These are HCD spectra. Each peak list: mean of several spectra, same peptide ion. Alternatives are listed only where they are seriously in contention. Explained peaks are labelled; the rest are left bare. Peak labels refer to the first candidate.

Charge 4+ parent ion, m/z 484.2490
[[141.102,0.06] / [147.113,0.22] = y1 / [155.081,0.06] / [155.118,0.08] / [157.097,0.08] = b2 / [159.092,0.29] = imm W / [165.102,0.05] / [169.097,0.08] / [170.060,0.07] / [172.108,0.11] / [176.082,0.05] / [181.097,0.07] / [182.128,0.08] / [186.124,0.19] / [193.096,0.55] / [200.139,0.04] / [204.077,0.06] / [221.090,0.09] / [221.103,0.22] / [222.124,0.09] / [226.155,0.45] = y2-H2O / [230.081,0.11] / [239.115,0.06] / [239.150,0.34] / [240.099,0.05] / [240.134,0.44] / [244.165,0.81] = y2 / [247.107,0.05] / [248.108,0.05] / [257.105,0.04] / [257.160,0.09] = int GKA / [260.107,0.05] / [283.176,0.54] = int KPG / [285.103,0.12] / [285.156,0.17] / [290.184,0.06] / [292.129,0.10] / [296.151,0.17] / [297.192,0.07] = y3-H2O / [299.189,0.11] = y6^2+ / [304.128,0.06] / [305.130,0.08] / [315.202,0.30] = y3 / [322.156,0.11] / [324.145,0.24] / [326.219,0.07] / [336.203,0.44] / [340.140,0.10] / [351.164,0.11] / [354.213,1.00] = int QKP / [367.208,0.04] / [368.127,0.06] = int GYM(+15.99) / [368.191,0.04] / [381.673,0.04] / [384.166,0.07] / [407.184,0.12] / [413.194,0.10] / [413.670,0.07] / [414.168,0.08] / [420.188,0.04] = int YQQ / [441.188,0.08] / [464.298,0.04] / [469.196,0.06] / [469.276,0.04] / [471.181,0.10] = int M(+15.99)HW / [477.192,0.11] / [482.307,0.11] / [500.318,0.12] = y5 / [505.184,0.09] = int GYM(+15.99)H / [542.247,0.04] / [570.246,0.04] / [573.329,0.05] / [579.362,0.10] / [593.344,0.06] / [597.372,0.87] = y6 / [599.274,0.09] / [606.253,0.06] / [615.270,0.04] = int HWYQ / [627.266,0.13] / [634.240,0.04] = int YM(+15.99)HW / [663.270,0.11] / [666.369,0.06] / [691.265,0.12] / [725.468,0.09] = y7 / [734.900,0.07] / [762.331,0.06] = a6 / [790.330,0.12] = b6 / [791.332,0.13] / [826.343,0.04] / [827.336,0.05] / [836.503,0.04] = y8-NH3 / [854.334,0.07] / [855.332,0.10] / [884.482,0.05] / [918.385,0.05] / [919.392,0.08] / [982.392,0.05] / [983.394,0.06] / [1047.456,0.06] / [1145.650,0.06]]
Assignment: VGYM(+15.99)HWYQQKPGKAPK
Posterior probability: 0.55
Competing matches: VGYMHW(+15.99)YQQKPGKAPK 0.35; VGYMH(+15.99)WYQQKPGKAPK 0.10
The fragments leave the site open.